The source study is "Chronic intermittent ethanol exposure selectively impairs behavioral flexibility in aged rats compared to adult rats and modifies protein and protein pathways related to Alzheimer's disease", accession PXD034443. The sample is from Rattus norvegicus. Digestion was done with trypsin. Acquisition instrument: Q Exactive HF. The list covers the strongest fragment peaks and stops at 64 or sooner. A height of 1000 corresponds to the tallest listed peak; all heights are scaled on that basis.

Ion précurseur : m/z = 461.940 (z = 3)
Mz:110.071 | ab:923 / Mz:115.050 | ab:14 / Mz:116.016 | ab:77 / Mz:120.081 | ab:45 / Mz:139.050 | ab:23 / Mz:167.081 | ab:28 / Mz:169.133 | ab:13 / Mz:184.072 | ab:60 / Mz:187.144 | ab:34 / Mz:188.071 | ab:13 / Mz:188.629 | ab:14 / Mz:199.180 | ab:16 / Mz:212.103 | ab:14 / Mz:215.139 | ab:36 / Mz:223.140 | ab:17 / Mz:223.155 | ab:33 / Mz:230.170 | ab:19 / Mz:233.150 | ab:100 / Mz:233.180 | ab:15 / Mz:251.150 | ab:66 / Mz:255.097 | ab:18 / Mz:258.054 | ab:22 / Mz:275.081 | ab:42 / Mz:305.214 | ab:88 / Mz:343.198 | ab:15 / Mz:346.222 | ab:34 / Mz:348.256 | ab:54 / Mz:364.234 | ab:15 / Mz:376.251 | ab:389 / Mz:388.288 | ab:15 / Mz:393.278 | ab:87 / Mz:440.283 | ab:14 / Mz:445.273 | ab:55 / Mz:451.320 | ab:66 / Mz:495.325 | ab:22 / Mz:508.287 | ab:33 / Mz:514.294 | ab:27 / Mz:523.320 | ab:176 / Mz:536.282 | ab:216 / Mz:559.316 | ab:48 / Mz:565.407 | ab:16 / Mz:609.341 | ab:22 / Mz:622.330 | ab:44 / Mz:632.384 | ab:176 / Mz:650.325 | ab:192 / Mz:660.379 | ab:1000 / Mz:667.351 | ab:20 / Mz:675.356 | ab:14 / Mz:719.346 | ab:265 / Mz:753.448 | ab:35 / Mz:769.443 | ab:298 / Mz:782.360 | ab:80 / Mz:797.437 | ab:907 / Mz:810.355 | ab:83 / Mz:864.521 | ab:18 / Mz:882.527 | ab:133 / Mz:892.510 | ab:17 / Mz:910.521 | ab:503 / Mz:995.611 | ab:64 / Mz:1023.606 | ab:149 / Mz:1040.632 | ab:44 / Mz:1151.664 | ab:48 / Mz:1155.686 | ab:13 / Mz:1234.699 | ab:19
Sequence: [TMTpro]-AFHHLLQTL
Probability correct: 0.99
Modifications: a TMTpro tag on the N-terminus; Chemical formula: C59[13C]7H103N15[15N]2O15; Calculated monoisotopic mass: 1382.7995 Da; Share of listed intensity explained: 74%; Specificity: one end was not made by the enzyme; Order not fixed by the main ion series: T8-L9
Matched peaks:
b3: 660.379
imm(H): 110.071
b4: 797.437
b5: 910.521
b1: 376.251
a4: 769.443
a3: 632.384
b2: 523.320
b6: 1023.606
a5: 882.527
y2: 233.150
intact tag: 305.214
HL internal: 251.150
a6: 995.611
a1: 348.256
b7: 1151.664
imm(F): 120.081
y2-H2O: 215.139
HL-CO internal: 223.155
a2: 495.325
b8-H2O: 1234.699
b5-H2O: 892.510
y3-H2O: 343.198
HLL internal: 364.234